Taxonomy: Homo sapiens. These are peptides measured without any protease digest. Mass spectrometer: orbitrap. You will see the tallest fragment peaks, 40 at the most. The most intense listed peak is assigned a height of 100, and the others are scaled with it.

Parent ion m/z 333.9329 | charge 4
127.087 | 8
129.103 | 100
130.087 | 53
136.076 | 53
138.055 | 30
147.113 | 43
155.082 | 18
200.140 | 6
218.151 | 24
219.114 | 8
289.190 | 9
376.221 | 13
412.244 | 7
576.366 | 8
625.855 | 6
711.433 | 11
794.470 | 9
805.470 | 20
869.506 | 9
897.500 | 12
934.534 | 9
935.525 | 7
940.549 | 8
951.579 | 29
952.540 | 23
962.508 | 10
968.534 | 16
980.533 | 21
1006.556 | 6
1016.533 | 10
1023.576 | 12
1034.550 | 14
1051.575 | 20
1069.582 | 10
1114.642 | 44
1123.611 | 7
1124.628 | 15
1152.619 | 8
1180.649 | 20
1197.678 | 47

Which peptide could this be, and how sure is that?
AM(ox)YKRKYSAAK
Confidence in the match: 99%

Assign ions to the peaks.
y1-H2O (129.10); y1-NH3 (130.09); Imm-Y (136.08); y1 (147.11); b2-CH4SO (155.08); y2-H2O (200.14); y2 (218.15); y3 (289.19); y4 (376.22); y7++ (412.24); int YKRK (576.37); y7-H2O (805.47); y8 (951.58); b8-CH4SO (980.53); b9-CH4SO (1051.58); y9 (1114.64); y10-CH4SO (1197.68)

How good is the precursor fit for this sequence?
The m/z should be 333.9328 in theory, so the error is +0.4 ppm.